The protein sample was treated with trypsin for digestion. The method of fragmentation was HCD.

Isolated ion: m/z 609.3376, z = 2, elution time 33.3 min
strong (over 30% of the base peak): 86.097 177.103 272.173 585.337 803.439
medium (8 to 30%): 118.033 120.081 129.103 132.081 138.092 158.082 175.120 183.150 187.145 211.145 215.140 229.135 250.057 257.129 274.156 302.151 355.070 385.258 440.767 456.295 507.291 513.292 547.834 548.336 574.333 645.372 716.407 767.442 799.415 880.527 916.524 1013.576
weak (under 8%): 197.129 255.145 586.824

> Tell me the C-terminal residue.
The residue is arginine (R).

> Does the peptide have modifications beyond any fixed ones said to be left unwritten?
Yes, the peptide has carbamidomethylation on the N-terminus.

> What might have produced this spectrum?
[+57.0215]-FPISAAGAASLR (85%)

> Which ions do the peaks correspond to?
175.120 → y1
574.333 → y6
645.372 → y7
716.407 → y8
803.439 → y9
916.524 → y10
1013.576 → y11
507.291 → y11++
302.151 → b2
177.103 → a1
274.156 → a2
183.150 → internal PI-CO
211.145 → internal PI
86.097 → L/I immonium
120.081 → F immonium

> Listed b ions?
b2.

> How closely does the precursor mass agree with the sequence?
The deviation from the calculated m/z of 609.3355 is +3.5 ppm.

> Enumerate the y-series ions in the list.
y1, y6, y7, y8, y9, y10 and y11.